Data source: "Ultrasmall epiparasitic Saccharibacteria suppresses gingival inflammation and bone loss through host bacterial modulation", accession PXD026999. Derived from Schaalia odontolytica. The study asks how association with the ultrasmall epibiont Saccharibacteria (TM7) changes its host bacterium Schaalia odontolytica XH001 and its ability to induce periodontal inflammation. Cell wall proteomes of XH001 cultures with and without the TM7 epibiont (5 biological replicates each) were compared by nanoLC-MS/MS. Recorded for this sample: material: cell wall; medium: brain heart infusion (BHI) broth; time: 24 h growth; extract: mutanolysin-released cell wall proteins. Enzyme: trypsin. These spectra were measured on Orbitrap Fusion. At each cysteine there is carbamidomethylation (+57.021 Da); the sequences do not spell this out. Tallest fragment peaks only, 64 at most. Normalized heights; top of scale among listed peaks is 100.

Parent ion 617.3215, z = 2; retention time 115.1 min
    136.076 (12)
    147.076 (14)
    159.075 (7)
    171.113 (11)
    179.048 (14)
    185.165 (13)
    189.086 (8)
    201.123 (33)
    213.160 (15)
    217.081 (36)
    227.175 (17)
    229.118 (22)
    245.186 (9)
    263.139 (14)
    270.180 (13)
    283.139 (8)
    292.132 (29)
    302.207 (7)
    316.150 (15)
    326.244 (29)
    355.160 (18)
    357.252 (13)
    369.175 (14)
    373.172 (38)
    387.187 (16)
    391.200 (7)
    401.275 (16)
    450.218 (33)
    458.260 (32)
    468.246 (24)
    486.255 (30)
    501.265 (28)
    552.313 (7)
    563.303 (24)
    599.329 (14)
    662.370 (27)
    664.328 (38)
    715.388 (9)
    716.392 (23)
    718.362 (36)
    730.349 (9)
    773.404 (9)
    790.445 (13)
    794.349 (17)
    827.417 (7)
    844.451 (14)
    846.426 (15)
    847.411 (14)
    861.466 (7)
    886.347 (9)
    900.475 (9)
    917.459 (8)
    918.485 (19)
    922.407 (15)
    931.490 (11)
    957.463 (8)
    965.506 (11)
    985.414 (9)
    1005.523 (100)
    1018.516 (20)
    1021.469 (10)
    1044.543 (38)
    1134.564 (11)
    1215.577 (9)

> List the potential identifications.
VESGAQVLN(+0.98)STK 0.95

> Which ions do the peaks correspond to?
201.123,a2
229.118,b2
316.150,b3
355.160,b4-H2O
373.172,b4
450.218,y4
563.303,y5
662.370,y6
773.404,y7-NH3
861.466,y8
900.475,y9-H2O
918.485,y9
1005.523,y10
1134.564,y11

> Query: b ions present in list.
b2, b3 and b4.

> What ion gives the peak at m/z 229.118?
The ion b2 accounts for m/z 229.118: the first 2 residues (VE), charge 1+.